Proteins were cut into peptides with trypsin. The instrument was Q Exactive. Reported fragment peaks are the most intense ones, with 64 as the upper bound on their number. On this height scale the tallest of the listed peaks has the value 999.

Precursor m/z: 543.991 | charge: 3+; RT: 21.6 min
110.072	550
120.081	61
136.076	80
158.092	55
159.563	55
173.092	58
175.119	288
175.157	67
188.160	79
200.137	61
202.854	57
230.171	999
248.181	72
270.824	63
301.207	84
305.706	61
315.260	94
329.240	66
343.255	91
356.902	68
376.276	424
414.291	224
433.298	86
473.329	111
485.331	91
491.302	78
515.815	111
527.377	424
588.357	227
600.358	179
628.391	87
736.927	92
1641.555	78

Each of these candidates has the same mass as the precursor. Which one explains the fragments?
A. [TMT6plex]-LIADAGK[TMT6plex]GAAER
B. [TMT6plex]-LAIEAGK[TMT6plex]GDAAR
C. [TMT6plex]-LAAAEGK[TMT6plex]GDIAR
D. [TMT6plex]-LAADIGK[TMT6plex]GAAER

Which one? D, [TMT6plex]-LAADIGK[TMT6plex]GAAER. Matched fragment ions of the b and y series: 4 for A, 4 for B, 4 for C and 7 for D.

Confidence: 99%
Ion assignments:
y1-NH3: 158.092
y1: 175.119
whole tag: 230.171
a1: 315.260
b1: 343.255
b2: 414.291
b3: 485.331
y8(2+): 515.815
b4: 600.358
b9(2+): 628.391